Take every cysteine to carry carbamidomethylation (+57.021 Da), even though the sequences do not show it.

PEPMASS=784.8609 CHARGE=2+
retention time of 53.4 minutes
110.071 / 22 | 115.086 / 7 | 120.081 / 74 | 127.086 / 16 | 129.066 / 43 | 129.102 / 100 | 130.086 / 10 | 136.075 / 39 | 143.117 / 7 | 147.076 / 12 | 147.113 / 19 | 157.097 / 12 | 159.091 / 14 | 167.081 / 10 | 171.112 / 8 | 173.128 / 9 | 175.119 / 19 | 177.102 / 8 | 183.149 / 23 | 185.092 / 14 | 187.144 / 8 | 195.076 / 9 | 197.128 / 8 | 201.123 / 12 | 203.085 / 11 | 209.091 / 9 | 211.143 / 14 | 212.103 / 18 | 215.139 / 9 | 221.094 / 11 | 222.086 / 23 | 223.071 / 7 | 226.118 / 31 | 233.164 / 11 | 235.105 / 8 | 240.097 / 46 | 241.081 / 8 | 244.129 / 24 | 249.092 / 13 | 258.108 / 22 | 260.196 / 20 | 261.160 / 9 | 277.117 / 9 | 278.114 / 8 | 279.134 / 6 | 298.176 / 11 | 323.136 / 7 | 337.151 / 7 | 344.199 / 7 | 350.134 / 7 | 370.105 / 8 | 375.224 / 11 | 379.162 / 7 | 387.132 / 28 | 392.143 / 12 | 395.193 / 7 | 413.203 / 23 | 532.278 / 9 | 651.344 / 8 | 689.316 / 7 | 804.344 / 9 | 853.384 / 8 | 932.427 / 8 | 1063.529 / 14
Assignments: 120.081: F immonium | 240.097: b2-18 | 241.081: b2-17 | 258.108: b2 | 260.196: y2 | 298.176: int PLS | 350.134: int SDF | 375.224: y3 | 387.132: b3-18 | 392.143: int DFE | 413.203: int PLSD | 689.316: int PLSDFE | 853.384: y7 | 1063.529: y9
Top candidate: EQM(+15.99)TPLSDFEDKI
Confidence: about even
Close rivals: EQM(+15.99)TPLSDFEDKL (about even)
These differ only by I and L, which have the same mass.

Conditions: The digesting enzyme was trypsin. Fragmented using HCD.